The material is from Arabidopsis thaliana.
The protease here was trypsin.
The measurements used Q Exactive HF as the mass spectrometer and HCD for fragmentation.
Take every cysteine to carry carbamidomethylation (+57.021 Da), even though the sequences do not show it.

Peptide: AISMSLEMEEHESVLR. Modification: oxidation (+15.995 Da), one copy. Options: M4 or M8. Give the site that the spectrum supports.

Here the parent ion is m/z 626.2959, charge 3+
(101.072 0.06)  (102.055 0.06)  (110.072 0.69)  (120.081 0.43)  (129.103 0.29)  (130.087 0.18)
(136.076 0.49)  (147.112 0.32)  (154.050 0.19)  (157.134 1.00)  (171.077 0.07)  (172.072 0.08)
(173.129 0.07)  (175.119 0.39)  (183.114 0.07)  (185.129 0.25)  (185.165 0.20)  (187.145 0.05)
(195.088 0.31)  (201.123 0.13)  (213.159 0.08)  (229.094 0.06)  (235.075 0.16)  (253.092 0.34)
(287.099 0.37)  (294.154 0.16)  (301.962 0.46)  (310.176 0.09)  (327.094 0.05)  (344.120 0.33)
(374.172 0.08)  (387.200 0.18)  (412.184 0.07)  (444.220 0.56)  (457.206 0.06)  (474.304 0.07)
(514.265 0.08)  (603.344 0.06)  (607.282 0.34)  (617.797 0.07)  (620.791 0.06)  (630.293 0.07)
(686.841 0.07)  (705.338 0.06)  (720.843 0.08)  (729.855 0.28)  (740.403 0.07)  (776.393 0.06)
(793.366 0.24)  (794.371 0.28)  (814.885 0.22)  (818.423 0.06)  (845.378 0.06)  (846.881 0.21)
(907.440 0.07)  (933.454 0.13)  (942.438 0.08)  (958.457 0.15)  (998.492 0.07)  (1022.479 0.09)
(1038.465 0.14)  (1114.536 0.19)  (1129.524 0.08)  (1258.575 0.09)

Fits M4, not M8: y12²⁺ at 729.855, y9 at 1129.524 and y10 at 1258.575. The modification is placed on M4, which gives AISM(ox)SLEMEEHESVLR.

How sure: very high
Fragment ions:
mz,ion
102.06,immonium E
110.07,immonium H
157.13,a2
175.12,y1
185.13,b2
374.17,internal LEM
474.30,y4
603.34,y5
620.79,y10-H2O²⁺
720.84,y12-H2O²⁺
729.86,y12²⁺
740.40,y6
794.37,y13-H2O²⁺
814.89,y14-CH4SO²⁺
846.88,y14²⁺
998.49,y8
1129.52,y9
1258.58,y10